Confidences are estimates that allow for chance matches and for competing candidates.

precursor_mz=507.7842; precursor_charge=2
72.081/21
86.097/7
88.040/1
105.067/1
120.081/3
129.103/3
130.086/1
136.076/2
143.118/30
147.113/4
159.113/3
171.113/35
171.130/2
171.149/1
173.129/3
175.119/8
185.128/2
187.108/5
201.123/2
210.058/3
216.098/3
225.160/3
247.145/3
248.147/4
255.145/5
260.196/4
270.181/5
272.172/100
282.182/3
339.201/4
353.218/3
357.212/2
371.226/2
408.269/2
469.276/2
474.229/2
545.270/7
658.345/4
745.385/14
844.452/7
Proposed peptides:
* AVVSLASDPR	firm
Mods: none | Calculated monoisotopic mass: 1013.5506 Da | Precursor mass error: +3.2 ppm | Share of listed intensity explained: 85% | From protein: Dehydrogenase/reductase SDR family member 1 (dhs-9, Q9N538) | Protein positions: 242-251 | Measured neutral mass: 1013.554 Da | Residues whose order the peaks leave open: A1-V2, S7-D8
Identified fragments: y2 272.172 | b2 171.113 | a2 143.118 | imm V 72.081 | y7 745.385 | y1 175.119 | y8 844.452 | imm L/I 86.097 | y5 545.270 | internal VS 187.108 | b3 270.181 | y2-NH3 255.145 | y6 658.345 | b4-H2O 339.201 | internal SL-CO 173.129 | internal VS-CO 159.113 | internal SL 201.123 | y4 474.229 | internal LA 185.128 | internal VSLA 371.226 | b4 357.212 | imm D 88.040

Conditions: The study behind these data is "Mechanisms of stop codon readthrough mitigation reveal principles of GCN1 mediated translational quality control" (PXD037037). Species in the dataset: Caenorhabditis elegans and Homo sapiens. Proteins were proteolysed with trypsin. Tandem mass spectra were obtained on Q Exactive HF by means of HCD fragmentation.